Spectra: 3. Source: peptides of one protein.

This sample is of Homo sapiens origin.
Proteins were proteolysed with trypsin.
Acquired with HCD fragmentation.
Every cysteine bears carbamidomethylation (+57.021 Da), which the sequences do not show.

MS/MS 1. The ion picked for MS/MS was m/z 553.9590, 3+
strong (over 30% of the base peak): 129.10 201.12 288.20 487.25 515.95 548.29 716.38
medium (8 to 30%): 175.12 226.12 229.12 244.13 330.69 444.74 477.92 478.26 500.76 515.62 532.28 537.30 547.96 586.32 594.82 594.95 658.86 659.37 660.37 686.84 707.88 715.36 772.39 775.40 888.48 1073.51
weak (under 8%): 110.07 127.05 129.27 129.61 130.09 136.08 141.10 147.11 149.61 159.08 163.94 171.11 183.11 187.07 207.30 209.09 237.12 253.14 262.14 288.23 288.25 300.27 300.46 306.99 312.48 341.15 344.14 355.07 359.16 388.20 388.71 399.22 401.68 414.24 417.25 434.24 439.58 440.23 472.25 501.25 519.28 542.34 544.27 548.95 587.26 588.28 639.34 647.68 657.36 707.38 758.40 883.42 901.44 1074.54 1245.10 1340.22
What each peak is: a2 201.12, y12++ 716.38, y2 288.20, y13+++ iso1 515.95, precursor-NH3+++ 548.29, y5 660.37, y9++ 537.30, y6 775.40, y10++ 594.82, y13+++ 515.62, b2 229.12, y4 532.28, y11++ iso1 659.37, y11++ 658.86, y5++ 330.69, precursor-H2O+++ 547.96, y7++ 444.74, b9++ 500.76, y12+++ iso1 478.26, y7 888.48, internal N[Deamidated]K 244.13, y12+++ 477.92, y1 175.12, b7 772.39, b12++ 686.84, y12-H2O++ iso1 707.88, y3 417.25, y12-H2O++ 707.38, b5 587.26, internal N[Deamidated]KD 359.16, y11+++ 439.58, y6++ 388.20, b4 472.25, b3 344.14, internal DGKL 414.24
Proposed sequence: DLN[Deamidated]KDGKLDKDEIR
Conf.: 0.99
Also possible: none

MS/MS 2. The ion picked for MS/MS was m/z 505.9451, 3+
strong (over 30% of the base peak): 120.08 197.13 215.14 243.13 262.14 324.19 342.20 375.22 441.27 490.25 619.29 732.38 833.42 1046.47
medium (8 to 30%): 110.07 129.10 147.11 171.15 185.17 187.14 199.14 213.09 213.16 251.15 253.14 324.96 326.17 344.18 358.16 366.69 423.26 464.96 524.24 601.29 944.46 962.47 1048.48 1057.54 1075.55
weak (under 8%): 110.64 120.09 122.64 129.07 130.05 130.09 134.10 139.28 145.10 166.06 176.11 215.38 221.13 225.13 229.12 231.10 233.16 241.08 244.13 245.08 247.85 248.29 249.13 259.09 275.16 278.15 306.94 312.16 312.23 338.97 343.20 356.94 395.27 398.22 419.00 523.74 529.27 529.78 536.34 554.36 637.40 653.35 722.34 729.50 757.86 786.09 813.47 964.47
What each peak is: y5 619.29, y7 833.42, y6 732.38, y4 490.25, b3 342.20, y2 262.14, a2 215.14, b4 441.27, b2 243.13, b3-H2O 324.19, y3 375.22, y9-H2O 1057.54, y8 962.47, b4-H2O 423.26, y5-H2O 601.29, y8-H2O 944.46, internal VV 199.14, internal VV-CO 171.15, internal IV-CO 185.17, y1 147.11, internal LET-H2O 326.17, internal IV 213.16, y1-H2O 129.10, y9 1075.55, internal ET-H2O 213.09, internal LED 358.16, y6++ 366.69, internal LET 344.18, internal ED 245.08, y9-H2O++ 529.27, b5 554.36, b5-H2O 536.34, y1-NH3 130.09, internal ET 231.10, b2-H2O 225.13, internal DI 229.12, internal IVV 312.23
Proposed sequence: EIVVLETLEDIDK
Conf.: 0.99
Also possible: none

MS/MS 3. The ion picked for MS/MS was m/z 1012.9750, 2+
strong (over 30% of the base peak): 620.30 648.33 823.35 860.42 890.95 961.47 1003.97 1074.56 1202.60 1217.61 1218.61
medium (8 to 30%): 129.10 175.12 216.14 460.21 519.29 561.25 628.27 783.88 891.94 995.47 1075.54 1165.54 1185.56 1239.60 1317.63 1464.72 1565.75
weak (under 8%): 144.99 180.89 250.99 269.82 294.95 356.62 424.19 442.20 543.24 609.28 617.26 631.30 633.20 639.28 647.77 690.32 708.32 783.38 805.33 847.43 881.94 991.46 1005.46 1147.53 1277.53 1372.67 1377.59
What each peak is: y7 860.42, precursor-H2O++ 1003.97, y15++ 890.95, y10 1202.60, y8 961.47, b7 823.35, y9 1074.56, y5 648.33, y12 1464.72, y11 1317.63, y13 1565.75, b5 561.25, y1 175.12, y4 519.29, internal SK 216.14, y10-NH3 1185.56, y13++ iso1 783.88, b10 1165.54, b4 460.21, b7-H2O 805.33, y5-NH3 631.30, b6 708.32, b5-H2O 543.24, y14++ 847.43, b4-H2O 442.20, y13++ 783.38, b10-H2O 1147.53, y15-H2O++ 881.94, b6-H2O 690.32
Proposed sequence: EDSKTFDQLTPDESKER
Conf.: 0.99
Also possible: none

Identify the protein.
Reticulocalbin-1 (RCN1, Q15293).

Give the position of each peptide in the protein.
EDSKTFDQLTPDESKER (67-83), EIVVLETLEDIDK (205-217), DLNKDGKLDKDEIR (257-270).

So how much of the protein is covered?
The protein has 331 residues and they cover 44 of them (13%).